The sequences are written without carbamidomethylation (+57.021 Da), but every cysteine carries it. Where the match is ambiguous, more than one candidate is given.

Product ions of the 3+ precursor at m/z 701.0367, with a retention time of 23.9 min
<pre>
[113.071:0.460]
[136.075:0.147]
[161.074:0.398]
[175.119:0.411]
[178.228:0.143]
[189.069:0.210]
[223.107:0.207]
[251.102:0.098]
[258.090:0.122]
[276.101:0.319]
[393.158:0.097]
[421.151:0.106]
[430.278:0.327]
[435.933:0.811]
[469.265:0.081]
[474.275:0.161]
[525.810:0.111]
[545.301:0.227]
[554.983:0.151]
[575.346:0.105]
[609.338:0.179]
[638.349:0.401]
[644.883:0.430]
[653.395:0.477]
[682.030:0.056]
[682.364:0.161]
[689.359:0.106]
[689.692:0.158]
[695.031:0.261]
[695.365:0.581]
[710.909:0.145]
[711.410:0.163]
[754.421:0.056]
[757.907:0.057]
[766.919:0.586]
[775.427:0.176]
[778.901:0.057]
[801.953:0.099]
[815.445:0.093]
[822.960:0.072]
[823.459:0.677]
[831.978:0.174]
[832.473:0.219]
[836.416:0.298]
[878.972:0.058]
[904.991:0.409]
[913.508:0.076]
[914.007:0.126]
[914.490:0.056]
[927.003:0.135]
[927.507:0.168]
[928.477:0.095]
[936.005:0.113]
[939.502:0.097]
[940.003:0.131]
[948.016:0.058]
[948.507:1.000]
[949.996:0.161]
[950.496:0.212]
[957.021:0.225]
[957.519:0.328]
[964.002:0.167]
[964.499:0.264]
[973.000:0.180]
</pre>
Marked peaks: 136.075: imm(Y) | 161.074: a2 | 175.119: y1 | 189.069: b2 | 223.107: SY-CO internal | 251.102: SY internal | 258.090: b3-H2O | 276.101: b3 | 421.151: b4-H2O | 430.278: y4 | 469.265: y8 2+ | 525.810: y9 2+ | 545.301: y5 | 609.338: y15 3+ | 638.349: y16 3+ | 644.883: y11-NH3 2+ | 653.395: y11 2+ | 682.030: y17 3+ | 695.031: prec-H2O 3+ | 695.365: prec-NH3 3+ | 710.909: y12 2+ | 711.410: y12 2+ M+1 | 766.919: y13-NH3 2+ | 775.427: y13 2+ | 778.901: b13 2+ | 822.960: y14-H2O 2+ | 823.459: y14-NH3 2+ | 831.978: y14 2+ | 832.473: y14 2+ M+1 | 836.416: b14 2+ | 904.991: y15-NH3 2+ | 913.508: y15 2+ | 914.007: y15 2+ M+1 | 928.477: b16 2+ | 948.016: y16-H2O 2+ | 948.507: y16-NH3 2+ | 957.021: y16 2+ | 957.519: y16 2+ M+1 | 964.002: b17 2+ | 964.499: b17 2+ M+1
Peptide call: GMSYLEDVRLVHRDLAAR
ID confidence: 0.99
PTMs: none; Formula: C90H149N29O27S; Bonds covered: 13 of 17; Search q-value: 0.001; Source protein: Receptor tyrosine-protein kinase erbB-2 (ERBB2, P04626); Neutral mass: 2100.088 Da

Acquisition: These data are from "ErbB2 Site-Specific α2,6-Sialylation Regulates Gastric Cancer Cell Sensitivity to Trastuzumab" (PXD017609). In terms of species, the sample is from Homo sapiens. Sample conditions: material: ErbB2 immunoprecipitate, gel band. Enzyme used for proteolysis: trypsin. Fragmentation: HCD; instrument: Orbitrap Fusion.